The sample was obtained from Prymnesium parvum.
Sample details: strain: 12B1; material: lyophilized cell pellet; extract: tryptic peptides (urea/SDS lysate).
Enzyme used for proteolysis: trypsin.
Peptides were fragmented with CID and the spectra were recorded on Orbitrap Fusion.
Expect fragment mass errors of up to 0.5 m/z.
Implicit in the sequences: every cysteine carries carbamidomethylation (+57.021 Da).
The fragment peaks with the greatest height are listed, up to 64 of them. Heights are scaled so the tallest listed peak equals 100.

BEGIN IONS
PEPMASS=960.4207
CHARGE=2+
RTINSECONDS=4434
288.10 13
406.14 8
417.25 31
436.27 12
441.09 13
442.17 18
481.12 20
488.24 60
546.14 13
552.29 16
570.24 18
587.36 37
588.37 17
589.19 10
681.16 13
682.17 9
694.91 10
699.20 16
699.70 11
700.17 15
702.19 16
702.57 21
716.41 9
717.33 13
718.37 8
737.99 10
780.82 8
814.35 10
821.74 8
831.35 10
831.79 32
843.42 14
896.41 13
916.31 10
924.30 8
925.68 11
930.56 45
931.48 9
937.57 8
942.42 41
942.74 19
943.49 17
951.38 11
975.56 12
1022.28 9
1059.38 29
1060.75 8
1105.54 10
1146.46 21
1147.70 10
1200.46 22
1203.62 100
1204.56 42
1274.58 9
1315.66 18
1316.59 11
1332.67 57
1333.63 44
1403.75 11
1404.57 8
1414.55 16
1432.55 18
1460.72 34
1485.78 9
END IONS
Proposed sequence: EEGGSGAEGSEDLDVAELR
Match confidence: very strong
Could also be: none in contention
Calculated mass: 1918.8392 Da; Mass error: -6.4 ppm; Bonds covered: 11 of 18; Measured neutral mass: 1918.827 Da; Stretches of unproven order: G3-S5, S10-E11, L13-D14, E17-R19
Matched peaks:
288.10: a3
417.25: y3
442.17: b5-H2O
488.24: y4
570.24: b7-H2O
587.36: y5
699.20: b8-H2O
702.57: y13++ or y6
717.33: b8
831.79: y17++
843.42: b10-H2O
930.56: y8
931.48: y8 iso1
951.38: parent-H2O++
1105.54: b12
1146.46: y10
1200.46: b13-H2O
1203.62: y11
1204.56: y11 iso1
1332.67: y12
1403.75: y13
1404.57: y13 iso1
1414.55: b15-H2O
1432.55: b15
1460.72: y14